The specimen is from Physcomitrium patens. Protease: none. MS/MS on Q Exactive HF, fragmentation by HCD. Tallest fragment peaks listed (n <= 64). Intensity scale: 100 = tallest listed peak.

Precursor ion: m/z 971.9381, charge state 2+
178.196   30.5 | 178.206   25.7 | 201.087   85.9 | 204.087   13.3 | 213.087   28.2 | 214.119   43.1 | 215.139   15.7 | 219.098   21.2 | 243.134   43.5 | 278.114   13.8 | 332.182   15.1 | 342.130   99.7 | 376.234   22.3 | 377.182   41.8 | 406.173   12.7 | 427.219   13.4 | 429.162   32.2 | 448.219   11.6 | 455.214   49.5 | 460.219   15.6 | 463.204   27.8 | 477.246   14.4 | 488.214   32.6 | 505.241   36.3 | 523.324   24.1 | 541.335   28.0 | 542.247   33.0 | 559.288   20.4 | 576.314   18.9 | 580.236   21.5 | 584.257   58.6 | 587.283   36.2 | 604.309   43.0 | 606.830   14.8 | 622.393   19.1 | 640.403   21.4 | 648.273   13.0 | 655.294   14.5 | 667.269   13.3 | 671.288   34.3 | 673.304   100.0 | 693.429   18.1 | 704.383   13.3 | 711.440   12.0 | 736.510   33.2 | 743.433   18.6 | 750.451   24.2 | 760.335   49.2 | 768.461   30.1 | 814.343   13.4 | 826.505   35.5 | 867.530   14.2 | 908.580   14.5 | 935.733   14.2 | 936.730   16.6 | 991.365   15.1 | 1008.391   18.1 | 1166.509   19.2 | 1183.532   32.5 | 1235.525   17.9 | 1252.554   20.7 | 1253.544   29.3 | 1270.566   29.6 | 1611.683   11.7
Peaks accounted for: y2 at 219.098; y3 at 332.182; y6 at 673.304; y7 at 760.335; b2 at 214.119; b3 at 377.182; b4 at 448.219; b5 at 505.241; b6 at 604.309; b11 at 1183.532; b12 at 1270.566; b15 at 1611.683; y2-H2O at 201.087; y6-H2O at 655.294; b5-NH3 at 488.214; b6-NH3 at 587.283; b11-NH3 at 1166.509; b12-NH3 at 1253.544; a5 at 477.246; a6 at 576.314; int PDE at 342.130; int NYAG at 406.173; int SPDE at 429.162; int PDEL at 455.214; int PDELE at 584.257
Best hit: VNYAGVSTNNYSPDELEA 99%
Matched intensity: 53% | Cleavages seen: 9 of 17 | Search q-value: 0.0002 | Order not fixed by the main ion series: V1-N2, S7-Y11, P13-E15, E17-A18